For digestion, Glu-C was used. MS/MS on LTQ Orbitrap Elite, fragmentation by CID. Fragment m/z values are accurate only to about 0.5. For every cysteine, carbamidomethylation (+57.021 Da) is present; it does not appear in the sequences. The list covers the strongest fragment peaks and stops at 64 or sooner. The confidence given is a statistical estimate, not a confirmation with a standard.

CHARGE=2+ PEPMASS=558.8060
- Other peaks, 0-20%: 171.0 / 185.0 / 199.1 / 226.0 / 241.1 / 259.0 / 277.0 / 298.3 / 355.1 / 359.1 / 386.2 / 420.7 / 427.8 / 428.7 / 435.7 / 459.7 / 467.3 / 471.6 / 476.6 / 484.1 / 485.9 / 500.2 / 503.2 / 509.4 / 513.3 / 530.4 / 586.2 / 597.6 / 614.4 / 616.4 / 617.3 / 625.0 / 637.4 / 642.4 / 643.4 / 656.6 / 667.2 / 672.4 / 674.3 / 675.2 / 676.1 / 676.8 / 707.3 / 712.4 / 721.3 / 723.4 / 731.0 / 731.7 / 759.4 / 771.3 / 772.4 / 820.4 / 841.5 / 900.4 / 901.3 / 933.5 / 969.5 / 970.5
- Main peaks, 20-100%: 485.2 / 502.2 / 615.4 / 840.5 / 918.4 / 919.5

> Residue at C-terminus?
Glutamate, i.e. E.

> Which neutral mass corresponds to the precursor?
By the relation M = (m/z − 1.00728) × 2, M is 1115.597 Da.

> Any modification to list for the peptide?
No, none to report.

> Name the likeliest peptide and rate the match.
VVFRLPQEE (prob. 99%)

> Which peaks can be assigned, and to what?
277.0 (y2), 502.2 (y4), 771.3 (y6), 386.2 (y6^2+), 918.4 (y7), 459.7 (y7^2+), 199.1 (b2), 712.4 (b6), 840.5 (b7), 969.5 (b8), 259.0 (y2-H2O), 900.4 (y7-H2O), 171.0 (a2), 485.2 (b8^2+ or b4-NH3), 615.4 (b5 or y5), 503.2 (y4 M+1), 772.4 (y6 M+1), 841.5 (b7 M+1), 919.5 (y7 M+1), 970.5 (b8 M+1)

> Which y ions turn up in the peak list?
y2, y4, y6 and y7.

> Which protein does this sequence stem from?
Importin subunit beta-5 (kap114, Q10297), residues 975 to 983.

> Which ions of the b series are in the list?
b2, b6, b7 and b8.